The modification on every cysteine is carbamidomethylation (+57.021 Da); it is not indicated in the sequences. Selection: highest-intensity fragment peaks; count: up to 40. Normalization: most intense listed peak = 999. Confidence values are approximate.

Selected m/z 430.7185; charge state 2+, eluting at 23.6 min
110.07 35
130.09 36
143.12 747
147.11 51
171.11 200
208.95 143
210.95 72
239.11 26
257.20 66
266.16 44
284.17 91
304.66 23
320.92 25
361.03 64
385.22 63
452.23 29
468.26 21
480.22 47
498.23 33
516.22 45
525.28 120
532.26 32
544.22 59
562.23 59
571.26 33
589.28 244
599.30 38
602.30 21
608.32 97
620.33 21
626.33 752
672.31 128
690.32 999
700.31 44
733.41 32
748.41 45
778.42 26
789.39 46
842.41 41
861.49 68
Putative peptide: AVTGM(ox)THK
Match probability: 0.99
Also possible: none
Modified residues: oxidation on M5 | Calculated monoisotopic mass: 859.4222 Da | Bonds covered: 7 of 7 | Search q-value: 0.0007 | Cleavage: one end was not made by the enzyme
Peak identities:
110.07,imm(H)
130.09,y1-NH3
143.12,a2
147.11,y1
171.11,b2
239.11,internal TH
266.16,y2-H2O
284.17,y2
385.22,y3
468.26,y4-CH4SO
525.28,y5-CH4SO
532.26,y4
571.26,y5-H2O
589.28,y5
626.33,y6-CH4SO
672.31,y6-H2O
690.32,y6
789.39,y7

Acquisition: Digestion protease: trypsin. The data come from Orbitrap Exploris 480.